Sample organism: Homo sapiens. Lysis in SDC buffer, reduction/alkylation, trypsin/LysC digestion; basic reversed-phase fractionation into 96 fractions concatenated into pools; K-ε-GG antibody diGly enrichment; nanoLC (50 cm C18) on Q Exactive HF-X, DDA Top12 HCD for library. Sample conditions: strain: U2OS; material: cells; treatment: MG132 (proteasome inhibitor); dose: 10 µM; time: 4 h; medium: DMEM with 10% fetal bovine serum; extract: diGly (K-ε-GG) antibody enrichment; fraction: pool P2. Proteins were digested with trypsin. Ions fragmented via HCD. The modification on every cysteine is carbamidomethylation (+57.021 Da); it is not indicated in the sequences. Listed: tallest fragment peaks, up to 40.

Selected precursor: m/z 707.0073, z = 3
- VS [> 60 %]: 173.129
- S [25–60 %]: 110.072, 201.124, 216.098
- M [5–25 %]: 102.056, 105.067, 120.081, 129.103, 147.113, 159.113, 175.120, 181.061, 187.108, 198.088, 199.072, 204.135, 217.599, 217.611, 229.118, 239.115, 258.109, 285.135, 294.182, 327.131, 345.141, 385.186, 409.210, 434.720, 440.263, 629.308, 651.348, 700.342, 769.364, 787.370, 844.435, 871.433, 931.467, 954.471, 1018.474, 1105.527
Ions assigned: 147.113 -> y1 +K, 294.182 -> y2 +F, 409.210 -> y3 +D, 651.348 -> y4 +K[GG], 871.433 -> y6 +GY, 1018.474 -> y7 +M[Oxidation], 201.124 -> b2 +SL, 129.103 -> y1-H2O, 954.471 -> y7-CH4SO, 173.129 -> a2, 159.113 -> internal SV-CO, 187.108 -> internal SV, 198.088 -> internal SQ-H2O, 216.098 -> internal SQ, 229.118 -> internal VE, 258.109 -> internal QE, 327.131 -> internal SQE-H2O, 345.141 -> internal SQE, 102.056 -> imm(E), 120.081 -> imm(F)
ID: SLSQEGASVEIM[Oxidation]GYK[GG]DFK
Est. probability: 0.90
Mods: oxidation on M12 and a diglycine remnant of ubiquitin on K15 | Formula: C91H143N23O33S | Mass error: +2.9 ppm | Share of listed intensity explained: 63% | Cleavages seen: 7 of 17 | Organism: Homo sapiens | Measured neutral mass: 2118.000 Da | Order taken from the database: S1-L2, S3-I11, G13-Y14